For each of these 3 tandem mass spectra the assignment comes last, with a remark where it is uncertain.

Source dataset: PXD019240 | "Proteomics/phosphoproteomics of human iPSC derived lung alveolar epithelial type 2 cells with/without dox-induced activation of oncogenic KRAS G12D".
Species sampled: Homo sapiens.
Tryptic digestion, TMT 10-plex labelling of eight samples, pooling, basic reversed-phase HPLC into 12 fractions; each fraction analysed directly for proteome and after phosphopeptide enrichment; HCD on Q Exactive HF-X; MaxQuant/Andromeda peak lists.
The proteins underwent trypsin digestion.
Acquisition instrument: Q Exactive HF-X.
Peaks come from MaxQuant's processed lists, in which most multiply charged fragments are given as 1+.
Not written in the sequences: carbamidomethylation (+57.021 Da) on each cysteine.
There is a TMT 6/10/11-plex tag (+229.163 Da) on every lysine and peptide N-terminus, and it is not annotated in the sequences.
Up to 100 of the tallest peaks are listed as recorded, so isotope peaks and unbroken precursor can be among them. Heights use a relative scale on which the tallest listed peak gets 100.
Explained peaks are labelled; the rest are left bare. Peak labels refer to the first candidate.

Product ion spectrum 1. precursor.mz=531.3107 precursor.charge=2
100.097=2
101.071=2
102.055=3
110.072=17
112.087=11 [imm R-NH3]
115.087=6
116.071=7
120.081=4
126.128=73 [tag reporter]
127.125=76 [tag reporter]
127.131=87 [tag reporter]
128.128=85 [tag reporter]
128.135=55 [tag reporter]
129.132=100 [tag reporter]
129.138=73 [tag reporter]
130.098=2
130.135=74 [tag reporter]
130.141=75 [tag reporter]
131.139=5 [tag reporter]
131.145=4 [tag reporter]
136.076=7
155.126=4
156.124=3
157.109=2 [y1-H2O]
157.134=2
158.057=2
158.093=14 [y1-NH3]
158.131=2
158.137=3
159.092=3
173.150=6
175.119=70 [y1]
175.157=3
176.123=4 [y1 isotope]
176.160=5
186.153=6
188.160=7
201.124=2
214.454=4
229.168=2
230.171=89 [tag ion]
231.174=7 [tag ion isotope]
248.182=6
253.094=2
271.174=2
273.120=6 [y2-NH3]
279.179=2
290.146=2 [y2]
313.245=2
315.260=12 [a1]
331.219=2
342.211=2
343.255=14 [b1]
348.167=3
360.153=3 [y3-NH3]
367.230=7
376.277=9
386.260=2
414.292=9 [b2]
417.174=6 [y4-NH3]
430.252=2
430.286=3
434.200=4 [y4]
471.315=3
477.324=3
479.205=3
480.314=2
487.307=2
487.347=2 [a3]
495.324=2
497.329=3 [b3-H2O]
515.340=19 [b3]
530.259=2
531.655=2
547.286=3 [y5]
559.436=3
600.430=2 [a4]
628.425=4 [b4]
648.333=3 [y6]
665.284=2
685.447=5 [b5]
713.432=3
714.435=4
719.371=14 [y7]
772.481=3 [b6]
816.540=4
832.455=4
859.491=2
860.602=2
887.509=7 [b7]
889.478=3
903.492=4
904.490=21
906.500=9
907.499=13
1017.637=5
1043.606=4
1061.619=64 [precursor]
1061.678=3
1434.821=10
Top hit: IATIGSDR
Estimated confidence: 0.80
Could also be: LATIGSDR, probability 0.15

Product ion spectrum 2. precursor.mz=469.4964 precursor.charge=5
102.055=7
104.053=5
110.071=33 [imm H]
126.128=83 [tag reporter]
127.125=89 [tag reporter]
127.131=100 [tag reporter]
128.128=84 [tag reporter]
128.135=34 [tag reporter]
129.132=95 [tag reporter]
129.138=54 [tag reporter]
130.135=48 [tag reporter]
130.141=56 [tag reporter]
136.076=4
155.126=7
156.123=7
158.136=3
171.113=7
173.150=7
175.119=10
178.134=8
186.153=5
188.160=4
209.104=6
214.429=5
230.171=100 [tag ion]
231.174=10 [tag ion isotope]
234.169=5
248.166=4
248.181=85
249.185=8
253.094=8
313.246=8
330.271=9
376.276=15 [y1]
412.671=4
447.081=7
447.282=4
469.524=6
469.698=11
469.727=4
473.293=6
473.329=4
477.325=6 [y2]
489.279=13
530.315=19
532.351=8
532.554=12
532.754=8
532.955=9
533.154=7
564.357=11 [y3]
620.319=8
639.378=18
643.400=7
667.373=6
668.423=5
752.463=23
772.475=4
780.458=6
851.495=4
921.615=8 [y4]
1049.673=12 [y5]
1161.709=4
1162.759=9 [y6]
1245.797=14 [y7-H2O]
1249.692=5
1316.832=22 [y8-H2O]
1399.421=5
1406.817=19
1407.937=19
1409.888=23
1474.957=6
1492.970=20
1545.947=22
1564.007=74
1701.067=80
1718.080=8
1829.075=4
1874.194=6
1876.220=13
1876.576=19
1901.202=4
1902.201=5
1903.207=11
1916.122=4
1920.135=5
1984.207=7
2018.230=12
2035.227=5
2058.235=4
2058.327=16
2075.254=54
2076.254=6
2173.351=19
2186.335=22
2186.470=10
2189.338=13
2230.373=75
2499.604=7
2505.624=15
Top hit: LGDKHATLQKSTK
Estimated confidence: 0.90

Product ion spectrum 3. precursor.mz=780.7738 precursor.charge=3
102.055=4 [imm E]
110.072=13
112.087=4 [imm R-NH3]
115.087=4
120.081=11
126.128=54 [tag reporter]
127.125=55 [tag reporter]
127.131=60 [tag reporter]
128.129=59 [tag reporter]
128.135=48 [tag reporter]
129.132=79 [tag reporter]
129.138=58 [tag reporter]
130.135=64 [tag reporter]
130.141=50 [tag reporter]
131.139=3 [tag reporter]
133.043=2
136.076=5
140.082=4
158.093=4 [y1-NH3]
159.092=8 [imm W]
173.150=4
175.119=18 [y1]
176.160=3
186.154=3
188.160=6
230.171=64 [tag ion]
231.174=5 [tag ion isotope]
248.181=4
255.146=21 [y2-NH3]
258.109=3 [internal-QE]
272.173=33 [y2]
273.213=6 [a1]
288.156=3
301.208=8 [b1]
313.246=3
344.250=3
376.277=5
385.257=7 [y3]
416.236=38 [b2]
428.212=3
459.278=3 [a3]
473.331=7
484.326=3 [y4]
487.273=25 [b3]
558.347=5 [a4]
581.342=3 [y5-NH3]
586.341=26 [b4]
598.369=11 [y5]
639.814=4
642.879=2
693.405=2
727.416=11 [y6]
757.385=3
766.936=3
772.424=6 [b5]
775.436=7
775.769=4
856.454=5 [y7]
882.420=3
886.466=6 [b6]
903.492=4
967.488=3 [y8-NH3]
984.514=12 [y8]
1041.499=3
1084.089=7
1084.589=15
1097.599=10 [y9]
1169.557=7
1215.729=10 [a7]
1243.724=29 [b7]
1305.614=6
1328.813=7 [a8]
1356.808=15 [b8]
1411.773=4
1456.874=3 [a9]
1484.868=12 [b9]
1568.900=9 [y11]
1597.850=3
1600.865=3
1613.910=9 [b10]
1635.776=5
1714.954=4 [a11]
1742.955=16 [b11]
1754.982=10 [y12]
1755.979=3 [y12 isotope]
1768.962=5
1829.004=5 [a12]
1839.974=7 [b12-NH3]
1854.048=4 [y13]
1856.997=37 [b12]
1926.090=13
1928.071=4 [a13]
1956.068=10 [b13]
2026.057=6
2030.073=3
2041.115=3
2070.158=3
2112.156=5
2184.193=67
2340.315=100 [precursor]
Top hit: ADAVWNKIQEENVIPR
Estimated confidence: 0.99